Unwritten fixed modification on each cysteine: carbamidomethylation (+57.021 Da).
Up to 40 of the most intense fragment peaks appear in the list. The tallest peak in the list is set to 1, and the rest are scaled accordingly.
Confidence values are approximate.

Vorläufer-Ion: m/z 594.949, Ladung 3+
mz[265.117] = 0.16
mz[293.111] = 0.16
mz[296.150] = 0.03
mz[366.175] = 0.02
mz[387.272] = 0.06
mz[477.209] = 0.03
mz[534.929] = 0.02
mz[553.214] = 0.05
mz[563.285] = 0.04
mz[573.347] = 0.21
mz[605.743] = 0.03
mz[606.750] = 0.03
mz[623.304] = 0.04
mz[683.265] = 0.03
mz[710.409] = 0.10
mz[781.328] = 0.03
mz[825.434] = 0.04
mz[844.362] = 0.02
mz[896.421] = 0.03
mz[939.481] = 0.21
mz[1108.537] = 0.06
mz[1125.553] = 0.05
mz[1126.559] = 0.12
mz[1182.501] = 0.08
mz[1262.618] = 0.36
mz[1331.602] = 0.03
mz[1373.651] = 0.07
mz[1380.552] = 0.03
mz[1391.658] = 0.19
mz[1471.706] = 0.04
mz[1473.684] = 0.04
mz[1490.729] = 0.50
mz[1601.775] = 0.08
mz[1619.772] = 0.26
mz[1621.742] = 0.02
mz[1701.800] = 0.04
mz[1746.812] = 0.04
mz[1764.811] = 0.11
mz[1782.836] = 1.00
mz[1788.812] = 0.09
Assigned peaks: 387.272 is y3+ +VIR, 573.347 is y4+ +W, 710.409 is y5+ +H, 825.434 is y6+ +D, 939.481 is y7+ +N, 1125.553 is y8+ +W, 563.285 is y8++, 1262.618 is y9+ +H, 1391.658 is y10+ +E, 1490.729 is y11+ +V, 1619.772 is y12+ +E, 293.111 is b2+ +YE, 844.362 is b6+, 605.743 is b9++ +NDH, 1108.537 is y8-NH3+, 623.304 is y9-NH3++, 1373.651 is y10-H2O+, 1473.684 is y11-NH3+, 1601.775 is y12-H2O+, 265.117 is a2+, 1782.836 is precursor+, 366.175 is int(VEH), 553.214 is int(HWND)
Shortlist:
  YEVEHWNDHWVIR (confidence 0.99)
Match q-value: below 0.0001
Protein: Protease II PtrB (ptrB, A0A0H3C724)
Taxon: Caulobacter vibrioides
Observed mass: 1781.825 Da
Order not shown by the fragments: V11-R13

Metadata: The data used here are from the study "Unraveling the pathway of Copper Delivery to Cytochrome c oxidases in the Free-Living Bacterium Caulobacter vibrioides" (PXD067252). The sample was taken from Caulobacter vibrioides NA1000. The study examines how Caulobacter vibrioides delivers copper to its aa3-type and cbb3-type cytochrome c oxidases, including the roles of the FixI ATPase, the PccA chaperone, CtaG and the outer membrane receptor TccA. Label-free proteomics compared whole-cell proteomes of wild type and Cu-trafficking or oxidase mutants, and of cells grown aerobically or microaerobically in PYE medium. Experimental condition: strain: NA1000; material: whole cells. Protein digestion was performed with trypsin. Instrument = timsTOF Pro.